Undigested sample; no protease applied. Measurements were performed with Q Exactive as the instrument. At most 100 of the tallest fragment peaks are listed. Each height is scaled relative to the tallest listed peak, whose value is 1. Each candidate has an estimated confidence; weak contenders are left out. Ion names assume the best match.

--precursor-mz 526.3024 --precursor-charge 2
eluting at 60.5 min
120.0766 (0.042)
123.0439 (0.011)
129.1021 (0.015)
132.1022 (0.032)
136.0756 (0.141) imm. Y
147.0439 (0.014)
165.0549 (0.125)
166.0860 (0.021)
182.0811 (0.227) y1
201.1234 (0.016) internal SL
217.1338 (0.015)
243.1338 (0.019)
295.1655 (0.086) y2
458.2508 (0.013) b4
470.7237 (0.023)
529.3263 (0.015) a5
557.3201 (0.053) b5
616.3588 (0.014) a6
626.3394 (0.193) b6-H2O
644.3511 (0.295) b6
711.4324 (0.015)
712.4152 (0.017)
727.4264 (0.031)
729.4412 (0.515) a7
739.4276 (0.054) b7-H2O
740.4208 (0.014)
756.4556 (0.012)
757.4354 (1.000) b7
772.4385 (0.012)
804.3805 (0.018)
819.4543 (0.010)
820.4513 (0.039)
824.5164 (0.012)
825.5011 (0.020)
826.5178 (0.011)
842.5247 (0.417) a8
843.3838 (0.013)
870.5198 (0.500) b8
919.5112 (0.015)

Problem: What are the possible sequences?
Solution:
1. RPFGVSLLY (confidence 0.99)

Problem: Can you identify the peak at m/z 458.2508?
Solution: The peak at m/z 458.2508 is assigned to b4, which represents the first 4 residues (RPFG), charge 1+.